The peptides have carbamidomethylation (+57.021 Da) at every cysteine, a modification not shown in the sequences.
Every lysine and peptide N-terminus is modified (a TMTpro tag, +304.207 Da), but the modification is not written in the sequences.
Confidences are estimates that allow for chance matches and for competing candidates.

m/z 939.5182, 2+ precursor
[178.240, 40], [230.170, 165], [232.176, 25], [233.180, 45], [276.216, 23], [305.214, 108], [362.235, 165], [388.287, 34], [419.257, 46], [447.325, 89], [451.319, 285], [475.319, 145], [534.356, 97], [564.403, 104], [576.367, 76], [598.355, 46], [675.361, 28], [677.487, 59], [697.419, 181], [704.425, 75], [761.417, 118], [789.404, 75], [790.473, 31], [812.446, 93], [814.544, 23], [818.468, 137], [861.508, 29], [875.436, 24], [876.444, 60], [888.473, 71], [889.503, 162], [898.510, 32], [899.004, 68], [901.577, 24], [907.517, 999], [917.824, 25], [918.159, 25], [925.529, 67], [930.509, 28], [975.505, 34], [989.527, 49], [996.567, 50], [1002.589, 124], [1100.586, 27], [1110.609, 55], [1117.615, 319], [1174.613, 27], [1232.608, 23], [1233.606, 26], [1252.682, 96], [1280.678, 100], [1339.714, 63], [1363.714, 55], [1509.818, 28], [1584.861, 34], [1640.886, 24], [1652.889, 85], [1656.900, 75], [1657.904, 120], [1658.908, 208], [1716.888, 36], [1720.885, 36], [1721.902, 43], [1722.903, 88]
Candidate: GITQNALDYM(ox)K (0.99)
Intensity explained: 69%; Bonds covered: 10 of 10; Species: Homo sapiens; Precursor neutral mass: 1877.022 Da; Order not fixed by the main ion series: none
Fragment annotation: whole tag (305.214), b1 (362.235), a2 (447.325), y1 (451.319), b2 (475.319), y2-CH4SO (534.356), b3 (576.367), y2 (598.355), y3-CH4SO (697.419), b4 (704.425), y3 (761.417), a5 (790.473), y4-CH4SO (812.446), b5 (818.468), a6 (861.508), y4 (876.444), b6 (889.503), precursor-CH4SO^2 (907.517), y5-CH4SO (925.529), precursor-H2O^2 (930.509), y5 (989.527), y6-CH4SO (996.567), b7 (1002.589), b8-NH3 (1100.586), y7-CH4SO (1110.609), b8 (1117.615), y7 (1174.613), a9 (1252.682), b9 (1280.678), y9-CH4SO (1339.714), b10-CH4SO (1363.714)

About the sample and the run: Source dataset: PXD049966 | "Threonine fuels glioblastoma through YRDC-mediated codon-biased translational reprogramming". Organism of origin: Homo sapiens. Recorded for this sample: strain: GSC456; material: glioblastoma stem cells; health: glioblastoma; fraction: 04. The protease used was trypsin. Acquisition: HCD on Orbitrap Fusion Lumos.